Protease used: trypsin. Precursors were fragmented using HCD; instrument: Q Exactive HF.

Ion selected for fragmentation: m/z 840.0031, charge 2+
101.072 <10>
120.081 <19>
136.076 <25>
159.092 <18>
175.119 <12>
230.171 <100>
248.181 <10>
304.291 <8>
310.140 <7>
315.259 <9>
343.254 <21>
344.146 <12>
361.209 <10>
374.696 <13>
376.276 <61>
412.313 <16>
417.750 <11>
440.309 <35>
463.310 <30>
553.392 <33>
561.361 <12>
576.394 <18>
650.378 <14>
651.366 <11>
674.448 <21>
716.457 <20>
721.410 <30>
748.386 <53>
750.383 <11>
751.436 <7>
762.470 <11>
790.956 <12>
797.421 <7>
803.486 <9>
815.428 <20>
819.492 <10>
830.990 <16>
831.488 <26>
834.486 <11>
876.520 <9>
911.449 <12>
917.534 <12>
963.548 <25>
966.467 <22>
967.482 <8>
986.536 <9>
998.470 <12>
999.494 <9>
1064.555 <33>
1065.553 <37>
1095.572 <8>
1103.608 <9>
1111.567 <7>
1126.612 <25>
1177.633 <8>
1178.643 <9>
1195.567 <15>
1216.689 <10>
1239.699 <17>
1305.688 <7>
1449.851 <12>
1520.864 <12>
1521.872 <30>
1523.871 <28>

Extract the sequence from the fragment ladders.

The 2+ precursor ion, m/z 840.0031, has neutral mass 1677.992 Da.

y ladder from the C-terminus, baseline water + proton = 19.018:
y1 376.276: +357.258 = K(+229.16)
y2 463.310: +87.034 = S
y3 576.394: +113.084 = L/I
y4 762.470: +186.076 = W
y5 876.520: +114.050 = N
y6 963.548: +87.028 = S
y7 1126.612: +163.064 = Y
y8 1239.699: +113.087 = L/I
From the final y ion to the full peptide (MH+): 439.30 = possibly L/I + P, after taking off the terminal +229.16 (order not shown)

b series read N-terminus first; origin at a proton (1.007):
b2 440.309: +439.302 = possibly L/I + P, after taking off the terminal +229.16 (order not shown)
b3 553.392: +113.083 = L/I
b4 716.457: +163.065 = Y
b5 803.486: +87.029 = S
b6 917.534: +114.048 = N
b7 1103.608: +186.074 = W
b8 1216.689: +113.081 = L/I
End of the b ladder to MH+ - H2O: 444.30 = possibly K(+229.16) + S (order not shown)

From these steps alone: <439.302>LYSNWLSK[TMT6plex]. Leu and Ile weigh the same, so both are written L.

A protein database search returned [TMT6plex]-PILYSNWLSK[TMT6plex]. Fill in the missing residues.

439.302 Da is [TMT6plex]-PI, whose residues add up to 439.300.
Its calculated mass is 1677.986 Da, and the precursor gives 1677.992.

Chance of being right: 99%
Fragment annotation:
230.17  tag ion
376.28  y1+
440.31  b2+
553.39  b3+
463.31  y2+
831.49  p-NH3++
1126.61  y7+
136.08  imm(Y)
963.55  y6+
716.46  b4+
159.09  imm(W)
576.39  y3+
1239.70  y8+
830.99  p-H2O++
412.31  a2+
917.53  b6+
762.47  y4+
1216.69  b8+
1103.61  b7+
803.49  b5+
876.52  y5+